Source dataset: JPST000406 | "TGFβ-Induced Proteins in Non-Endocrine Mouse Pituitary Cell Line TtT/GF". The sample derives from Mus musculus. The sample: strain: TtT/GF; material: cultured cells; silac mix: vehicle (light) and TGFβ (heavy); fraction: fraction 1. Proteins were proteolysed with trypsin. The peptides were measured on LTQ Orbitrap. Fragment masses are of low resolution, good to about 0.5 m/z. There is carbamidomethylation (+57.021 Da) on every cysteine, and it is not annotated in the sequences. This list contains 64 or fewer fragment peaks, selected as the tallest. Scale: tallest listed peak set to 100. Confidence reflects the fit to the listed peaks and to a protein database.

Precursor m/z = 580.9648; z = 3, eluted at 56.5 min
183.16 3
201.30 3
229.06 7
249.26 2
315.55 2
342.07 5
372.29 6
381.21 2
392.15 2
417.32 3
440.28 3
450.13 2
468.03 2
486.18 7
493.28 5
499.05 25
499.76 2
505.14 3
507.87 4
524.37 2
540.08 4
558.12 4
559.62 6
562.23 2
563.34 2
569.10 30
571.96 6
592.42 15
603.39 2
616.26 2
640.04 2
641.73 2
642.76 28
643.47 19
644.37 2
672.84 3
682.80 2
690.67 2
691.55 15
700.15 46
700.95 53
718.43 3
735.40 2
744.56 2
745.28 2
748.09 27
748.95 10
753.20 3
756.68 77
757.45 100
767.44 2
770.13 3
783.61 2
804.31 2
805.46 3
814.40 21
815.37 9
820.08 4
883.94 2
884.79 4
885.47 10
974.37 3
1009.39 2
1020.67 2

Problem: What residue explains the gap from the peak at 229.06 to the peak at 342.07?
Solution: Difference 113.01, in line with leucine or isoleucine (L/I) (residue mass 113.08).

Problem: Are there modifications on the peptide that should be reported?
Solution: Yes, the following: a heavy SILAC label on K16.

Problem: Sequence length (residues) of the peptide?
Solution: 16 residues.

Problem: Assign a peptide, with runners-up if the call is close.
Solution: LDIDTPDIDIHGPEGK[Label:13C(6)] [99%]

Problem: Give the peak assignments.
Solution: 493.28: y5 | 372.29: y7^2 | 486.18: y9^2 | 592.42: y11^2 | 642.76: y12^2 | 700.15: y13^2 | 756.68: y14^2 | 814.40: y15^2 | 229.06: b2 | 342.07: b3 | 558.12: b5 | 770.13: b7 | 499.76: b9^2 | 691.55: y13-H2O^2 | 748.09: y14-H2O^2

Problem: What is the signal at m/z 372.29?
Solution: m/z 372.29, ion y7^2, the last 7 residues (IHGPEGK), charge 2+.

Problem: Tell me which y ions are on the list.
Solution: y5, y7, y9, y11, y12, y13, y14 and y15.

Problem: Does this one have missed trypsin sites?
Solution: None present.